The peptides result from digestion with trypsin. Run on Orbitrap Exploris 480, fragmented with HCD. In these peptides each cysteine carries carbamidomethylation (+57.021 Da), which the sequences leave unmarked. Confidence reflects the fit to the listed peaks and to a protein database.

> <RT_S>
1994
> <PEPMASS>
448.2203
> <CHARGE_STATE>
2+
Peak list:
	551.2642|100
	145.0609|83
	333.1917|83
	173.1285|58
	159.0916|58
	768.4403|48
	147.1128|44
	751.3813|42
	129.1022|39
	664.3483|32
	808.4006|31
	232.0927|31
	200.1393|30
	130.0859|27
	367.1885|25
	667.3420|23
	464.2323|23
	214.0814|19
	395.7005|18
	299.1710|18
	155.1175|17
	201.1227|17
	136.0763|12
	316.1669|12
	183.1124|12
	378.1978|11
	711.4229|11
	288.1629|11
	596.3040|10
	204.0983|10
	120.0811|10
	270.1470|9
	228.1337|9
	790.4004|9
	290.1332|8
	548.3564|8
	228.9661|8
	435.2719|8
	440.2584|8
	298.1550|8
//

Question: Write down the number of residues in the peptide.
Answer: Number of residues: 8.

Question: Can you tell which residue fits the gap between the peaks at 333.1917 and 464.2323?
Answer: The step is 131.0406; methionine (M) has residue mass 131.0405 and matches it.

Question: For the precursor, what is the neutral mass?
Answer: With 1.00728 as the proton mass, (m/z − 1.00728) × 2 = 894.426 Da.

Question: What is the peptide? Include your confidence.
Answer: SGSLSMWK (confidence 0.99)

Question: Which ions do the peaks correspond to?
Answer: 129.1022 = y1-H2O, 130.0859 = y1-NH3, 145.0609 = b2, 147.1128 = y1, 159.0916 = immonium W, 173.1285 = int. SL-CO, 183.1124 = int. SL-H2O, 201.1227 = int. SL, 204.0983 = a3, 214.0814 = b3-H2O, 232.0927 = b3, 316.1669 = y2-NH3, 333.1917 = y2, 367.1885 = y6-H2O^2, 395.7005 = y7-H2O^2, 464.2323 = y3, 551.2642 = y4, 664.3483 = y5, 751.3813 = y6, 808.4006 = y7